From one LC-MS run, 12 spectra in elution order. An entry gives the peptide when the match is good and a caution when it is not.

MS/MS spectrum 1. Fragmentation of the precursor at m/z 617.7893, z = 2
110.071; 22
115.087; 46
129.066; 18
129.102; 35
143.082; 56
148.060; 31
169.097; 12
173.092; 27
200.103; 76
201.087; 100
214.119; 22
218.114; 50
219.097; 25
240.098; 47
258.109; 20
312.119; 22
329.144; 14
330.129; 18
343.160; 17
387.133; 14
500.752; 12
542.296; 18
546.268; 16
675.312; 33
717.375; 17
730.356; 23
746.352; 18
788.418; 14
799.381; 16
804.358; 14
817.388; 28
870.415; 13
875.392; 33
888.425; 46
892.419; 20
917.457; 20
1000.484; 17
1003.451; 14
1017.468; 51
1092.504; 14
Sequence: AAAEKAGMSAEQA [almost certain, 99%]
What each peak is: a2 (115.09), internal AG (129.07), b2 (143.08), y2-18 (200.10), y2-17 (201.09), b3 (214.12), y2 (218.11), internal EQ-18 (240.10), internal EQ (258.11), y3-18 (329.14), y3-17 (330.13), b4 (343.16), b6 (542.30), b8 (730.36), b9-18 (799.38), b9 (817.39), b10-18 (870.42), y9-17 (875.39), b10 (888.43), y9 (892.42), y10-18 (1003.45), b11 (1017.47), y11 (1092.50)

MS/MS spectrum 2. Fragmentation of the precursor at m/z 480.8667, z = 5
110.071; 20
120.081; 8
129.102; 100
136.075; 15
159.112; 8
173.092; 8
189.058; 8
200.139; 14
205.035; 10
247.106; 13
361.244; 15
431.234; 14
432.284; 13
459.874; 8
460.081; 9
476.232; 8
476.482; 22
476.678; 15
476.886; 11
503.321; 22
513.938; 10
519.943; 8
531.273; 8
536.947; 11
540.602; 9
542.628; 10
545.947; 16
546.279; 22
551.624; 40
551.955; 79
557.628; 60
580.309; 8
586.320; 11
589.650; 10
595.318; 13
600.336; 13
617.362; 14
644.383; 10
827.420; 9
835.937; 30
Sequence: QNTKRESGRKVQSGNINAAKTI [about even, 60%]
What each peak is: y3 (361.24), y4 (432.28), y5 (503.32), b15^3+ (557.63), b16^3+ (595.32), y6-17 (600.34), y6 (617.36), b15-17^2+ (827.42), b15^2+ (835.94)

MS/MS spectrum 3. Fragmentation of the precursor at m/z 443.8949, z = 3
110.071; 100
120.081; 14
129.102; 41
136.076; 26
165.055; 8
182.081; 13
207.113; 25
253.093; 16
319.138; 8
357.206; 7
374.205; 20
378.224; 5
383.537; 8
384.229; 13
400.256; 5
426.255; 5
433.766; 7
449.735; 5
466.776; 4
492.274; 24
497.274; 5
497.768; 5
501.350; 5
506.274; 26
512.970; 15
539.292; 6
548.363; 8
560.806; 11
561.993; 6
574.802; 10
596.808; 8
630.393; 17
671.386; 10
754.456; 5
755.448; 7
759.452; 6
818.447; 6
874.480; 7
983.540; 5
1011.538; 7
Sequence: HDKPRYTLHY [highly likely, 95%]
What each peak is: imm(H) (110.07), imm(Y) (136.08), y1 (182.08), b2 (253.09), y2 (319.14), b7^2+ (449.74), b8-18^2+ (497.27), b8^2+ (506.27), y8^2+ (539.29), b9^2+ (574.80), y9^2+ (596.81), a8 (983.54), b8 (1011.54)

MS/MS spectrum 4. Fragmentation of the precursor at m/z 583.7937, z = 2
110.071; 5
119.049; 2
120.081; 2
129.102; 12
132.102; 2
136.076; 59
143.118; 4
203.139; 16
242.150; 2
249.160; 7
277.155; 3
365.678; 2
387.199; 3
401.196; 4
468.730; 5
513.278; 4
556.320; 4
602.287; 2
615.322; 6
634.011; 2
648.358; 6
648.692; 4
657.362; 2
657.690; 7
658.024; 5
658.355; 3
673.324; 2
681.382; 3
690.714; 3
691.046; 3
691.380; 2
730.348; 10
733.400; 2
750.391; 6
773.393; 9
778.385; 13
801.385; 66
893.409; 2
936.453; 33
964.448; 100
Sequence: ADSRATAGAYIA [highly likely, 90%]
What each peak is: imm(Y) (136.08), y2 (203.14), internal YI-28 (249.16), internal YI (277.16), b8^2+ (365.68), b9^2+ (401.20), b6 (602.29), b7 (673.32), b8 (730.35), a9 (773.39), b9 (801.39), a10 (936.45), b10 (964.45)

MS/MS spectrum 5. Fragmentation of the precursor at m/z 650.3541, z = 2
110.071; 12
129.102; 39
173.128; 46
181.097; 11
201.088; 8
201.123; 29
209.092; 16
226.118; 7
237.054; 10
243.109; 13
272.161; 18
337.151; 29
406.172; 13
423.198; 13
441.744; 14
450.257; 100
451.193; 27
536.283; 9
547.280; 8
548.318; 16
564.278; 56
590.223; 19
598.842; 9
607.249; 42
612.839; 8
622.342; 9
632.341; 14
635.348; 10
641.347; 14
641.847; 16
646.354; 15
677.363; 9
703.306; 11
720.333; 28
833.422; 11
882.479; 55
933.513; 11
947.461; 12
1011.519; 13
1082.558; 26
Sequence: SLAEPRVSVREG [almost certain, 99%]
What each peak is: a2 (173.13), internal AE (201.09), b2 (201.12), b3 (272.16), y8-17^2+ (441.74), y8^2+ (450.26), y5 (547.28), b10^2+ (548.32), b11^2+ (612.84), p-18^2+ (641.35), p-17^2+ (641.85), y6 (646.35), y8-17 (882.48), y9-17 (1011.52), y10-17 (1082.56)
Likely also present: EPQNLIKQNCD [z=2] - y2 (237.05), y5 (607.25), y6 (720.33), y7 (833.42), y8 (947.46)

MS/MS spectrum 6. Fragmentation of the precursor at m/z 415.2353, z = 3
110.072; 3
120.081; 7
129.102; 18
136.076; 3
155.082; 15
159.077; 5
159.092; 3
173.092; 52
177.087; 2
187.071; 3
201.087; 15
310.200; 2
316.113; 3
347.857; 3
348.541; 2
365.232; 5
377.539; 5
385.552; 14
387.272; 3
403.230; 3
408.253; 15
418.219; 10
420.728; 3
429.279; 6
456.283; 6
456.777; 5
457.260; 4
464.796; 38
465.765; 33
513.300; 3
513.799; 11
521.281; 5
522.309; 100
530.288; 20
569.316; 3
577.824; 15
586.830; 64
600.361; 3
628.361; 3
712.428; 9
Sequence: unidentified

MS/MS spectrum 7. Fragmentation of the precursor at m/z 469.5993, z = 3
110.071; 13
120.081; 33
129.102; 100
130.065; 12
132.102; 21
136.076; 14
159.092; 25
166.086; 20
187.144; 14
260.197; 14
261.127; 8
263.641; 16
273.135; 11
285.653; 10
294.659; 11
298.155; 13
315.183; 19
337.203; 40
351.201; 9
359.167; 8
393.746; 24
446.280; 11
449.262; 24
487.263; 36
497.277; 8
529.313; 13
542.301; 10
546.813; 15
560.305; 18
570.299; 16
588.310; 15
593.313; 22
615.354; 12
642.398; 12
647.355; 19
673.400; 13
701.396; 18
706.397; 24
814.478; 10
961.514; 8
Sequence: SRDKTIIM[Oxidation]WKL [highly likely, 90%]
What each peak is: y1 (132.10), imm(W) (159.09), y2 (260.20), b5-18^2+ (285.65), b5^2+ (294.66), b6^2+ (351.20), b3 (359.17), y3 (446.28), b4 (487.26), y4-64 (529.31), b5-18 (570.30), b5 (588.31), y4 (593.31), y5-64 (642.40), a6 (673.40), b6 (701.40), y5 (706.40), b7 (814.48), b8 (961.51)

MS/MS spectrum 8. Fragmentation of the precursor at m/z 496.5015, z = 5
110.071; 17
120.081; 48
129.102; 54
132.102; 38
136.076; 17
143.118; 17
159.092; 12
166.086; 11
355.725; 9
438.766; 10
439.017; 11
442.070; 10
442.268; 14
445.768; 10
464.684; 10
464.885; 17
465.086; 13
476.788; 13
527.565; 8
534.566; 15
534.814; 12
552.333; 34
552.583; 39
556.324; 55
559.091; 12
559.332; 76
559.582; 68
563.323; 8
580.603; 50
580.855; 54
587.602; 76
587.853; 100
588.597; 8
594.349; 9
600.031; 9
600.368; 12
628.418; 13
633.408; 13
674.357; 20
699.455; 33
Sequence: RRAAGVVLEMIREGKIAGRAVLI [highly likely, 90%]
What each peak is: y1 (132.10), b7^2+ (355.73), b9^2+ (476.79), b15^3+ (556.32), b6-17 (594.35), y6 (628.42), y7 (699.46)

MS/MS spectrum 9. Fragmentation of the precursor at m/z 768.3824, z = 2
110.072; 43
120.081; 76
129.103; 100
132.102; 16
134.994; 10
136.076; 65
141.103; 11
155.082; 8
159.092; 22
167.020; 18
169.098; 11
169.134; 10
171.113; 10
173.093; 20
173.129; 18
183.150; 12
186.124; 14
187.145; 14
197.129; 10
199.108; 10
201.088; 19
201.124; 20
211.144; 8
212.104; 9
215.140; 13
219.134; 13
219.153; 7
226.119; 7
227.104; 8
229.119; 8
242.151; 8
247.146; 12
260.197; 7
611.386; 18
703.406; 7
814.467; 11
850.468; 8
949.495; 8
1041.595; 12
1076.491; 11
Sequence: AEEQDLFKDIQSL [highly likely, 95%]
What each peak is: imm(F) (120.08), y1 (132.10), a2 (173.09), b2 (201.09), y2-18 (201.12), y2 (219.13), y6 (703.41), y7 (850.47), b9 (1076.49)

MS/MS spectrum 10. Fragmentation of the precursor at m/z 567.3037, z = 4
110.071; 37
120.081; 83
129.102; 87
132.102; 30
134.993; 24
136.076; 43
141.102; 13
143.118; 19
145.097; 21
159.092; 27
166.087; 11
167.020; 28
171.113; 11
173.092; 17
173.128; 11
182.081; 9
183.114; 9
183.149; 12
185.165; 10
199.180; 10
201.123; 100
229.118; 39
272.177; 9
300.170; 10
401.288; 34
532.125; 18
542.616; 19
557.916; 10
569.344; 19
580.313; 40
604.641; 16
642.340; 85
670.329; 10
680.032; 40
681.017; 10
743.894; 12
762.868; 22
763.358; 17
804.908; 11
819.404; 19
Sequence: not identified

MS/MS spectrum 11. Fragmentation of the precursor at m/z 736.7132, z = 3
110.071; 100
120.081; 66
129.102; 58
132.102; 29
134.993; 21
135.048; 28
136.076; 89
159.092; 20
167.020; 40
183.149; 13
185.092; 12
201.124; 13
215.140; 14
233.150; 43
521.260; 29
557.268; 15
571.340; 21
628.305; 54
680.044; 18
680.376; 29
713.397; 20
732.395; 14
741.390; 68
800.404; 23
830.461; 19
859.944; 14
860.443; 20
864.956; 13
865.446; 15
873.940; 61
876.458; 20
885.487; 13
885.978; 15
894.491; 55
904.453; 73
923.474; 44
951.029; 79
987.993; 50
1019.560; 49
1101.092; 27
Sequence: unknown

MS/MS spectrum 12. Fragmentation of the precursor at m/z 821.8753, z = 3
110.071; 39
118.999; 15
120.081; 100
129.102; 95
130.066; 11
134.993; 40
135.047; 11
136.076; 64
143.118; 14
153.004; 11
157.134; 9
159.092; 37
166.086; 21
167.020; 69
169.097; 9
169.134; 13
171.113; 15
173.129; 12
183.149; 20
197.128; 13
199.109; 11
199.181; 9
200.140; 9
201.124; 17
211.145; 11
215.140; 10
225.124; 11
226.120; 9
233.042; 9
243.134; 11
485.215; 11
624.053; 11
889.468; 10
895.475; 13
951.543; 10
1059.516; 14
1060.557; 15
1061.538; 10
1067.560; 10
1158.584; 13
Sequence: unidentified

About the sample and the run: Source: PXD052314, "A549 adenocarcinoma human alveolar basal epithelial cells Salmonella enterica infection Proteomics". The study covers Escherichia coli and Homo sapiens. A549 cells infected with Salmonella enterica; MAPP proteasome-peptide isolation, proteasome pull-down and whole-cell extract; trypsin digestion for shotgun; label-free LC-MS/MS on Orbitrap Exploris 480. Conditions of this sample: strain: A549; material: cells. Protease digestion: not performed. Tandem mass spectra were obtained on Orbitrap Exploris 480 by means of HCD fragmentation.